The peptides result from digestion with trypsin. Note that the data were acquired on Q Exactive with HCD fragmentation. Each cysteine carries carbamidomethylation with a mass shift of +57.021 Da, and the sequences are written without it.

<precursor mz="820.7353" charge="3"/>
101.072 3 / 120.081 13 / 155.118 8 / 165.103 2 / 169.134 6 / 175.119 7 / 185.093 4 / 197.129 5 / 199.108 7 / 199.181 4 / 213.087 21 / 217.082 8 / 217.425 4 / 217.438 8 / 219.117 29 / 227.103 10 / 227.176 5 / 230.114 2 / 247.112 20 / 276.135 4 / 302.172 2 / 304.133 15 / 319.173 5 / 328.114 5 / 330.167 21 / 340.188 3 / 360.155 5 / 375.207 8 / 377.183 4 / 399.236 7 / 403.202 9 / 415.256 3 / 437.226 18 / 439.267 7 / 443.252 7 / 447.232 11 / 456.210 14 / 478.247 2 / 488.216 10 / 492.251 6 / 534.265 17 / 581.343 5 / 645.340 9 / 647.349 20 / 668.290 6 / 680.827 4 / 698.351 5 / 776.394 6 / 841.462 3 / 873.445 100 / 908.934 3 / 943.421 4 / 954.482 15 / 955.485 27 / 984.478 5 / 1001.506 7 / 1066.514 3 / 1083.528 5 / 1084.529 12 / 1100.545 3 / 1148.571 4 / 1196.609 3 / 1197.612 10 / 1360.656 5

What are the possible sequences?
M(+15.99)VGVK(+114.04)PVGSDPDFQPELSGAGSR, probability 99%

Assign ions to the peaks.
Imm-Q: 101.072
Imm-F: 120.081
int. PV-CO: 169.134
y1: 175.119
int. DP-CO: 185.093
int. PV: 197.129
int. PE-CO: 199.108
int. DP: 213.087
a2: 219.117
int. PE: 227.103
b2: 247.112
int. FQ: 276.135
b3: 304.133
y3: 319.173
int. DPD: 328.114
int. ELS: 330.167
int. PEL: 340.188
int. PDF: 360.155
a4: 375.207
int. GVK(+114.04): 399.236
b4: 403.202
y9²⁺: 437.226
int. VK(+114.04)P: 439.267
y5: 447.232
int. PVGSD: 456.210
int. PDFQ: 488.216
y10-H2O²⁺: 492.251
y6: 534.265
b5-CH4SO: 581.343
b5: 645.340
y7: 647.349
y13²⁺: 680.827
y8: 776.394
b7: 841.462
y9: 873.445
y10-NH3: 984.478
y10: 1001.506
b10: 1100.545
y11: 1148.571
y13: 1360.656

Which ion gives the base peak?
The peak at m/z 873.445 is assigned to y9, which represents the last 9 residues (PELSGAGSR), charge 1+.

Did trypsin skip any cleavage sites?
There are none.

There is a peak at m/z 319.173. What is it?
The peak at m/z 319.173 comes from y3, that is, the last 3 residues (GSR), charge 1+.

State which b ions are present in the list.
b2, b3, b4, b5, b7 and b10.